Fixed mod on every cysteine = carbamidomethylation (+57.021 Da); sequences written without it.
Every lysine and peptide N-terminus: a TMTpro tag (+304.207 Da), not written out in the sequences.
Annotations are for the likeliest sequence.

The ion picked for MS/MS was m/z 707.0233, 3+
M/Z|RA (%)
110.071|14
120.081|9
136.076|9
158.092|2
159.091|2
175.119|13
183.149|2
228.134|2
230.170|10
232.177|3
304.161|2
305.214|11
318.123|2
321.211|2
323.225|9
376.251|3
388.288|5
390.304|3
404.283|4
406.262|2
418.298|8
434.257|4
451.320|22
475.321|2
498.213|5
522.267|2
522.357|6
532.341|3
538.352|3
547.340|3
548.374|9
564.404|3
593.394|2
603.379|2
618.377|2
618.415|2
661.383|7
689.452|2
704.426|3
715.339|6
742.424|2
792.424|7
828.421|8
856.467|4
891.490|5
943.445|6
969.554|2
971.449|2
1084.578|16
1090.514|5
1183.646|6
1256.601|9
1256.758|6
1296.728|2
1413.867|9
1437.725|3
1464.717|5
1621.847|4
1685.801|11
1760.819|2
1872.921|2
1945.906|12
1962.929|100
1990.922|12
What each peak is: immonium Y = 136.08; y1-NH3 = 158.09; y1 = 175.12; whole tag = 305.21; y2-NH3 = 318.12; a1 = 406.26; b1 = 434.26; y3 = 498.21; b2 = 547.34; b3 = 618.38; b12 = 1621.85; y14 = 1685.80
ID: ELAQQVQQVAAEYCR with a sodium ion in place of a proton (+21.982 Da) (unlocalised) (35%); else anything else (65%)

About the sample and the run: The origin of the sample is Mus musculus. Conditions of this sample: material: chondrocytes; extract: total protein (unenriched); fraction: 01. Cleaved with trypsin. What were the spectra measured on? Orbitrap Fusion Lumos.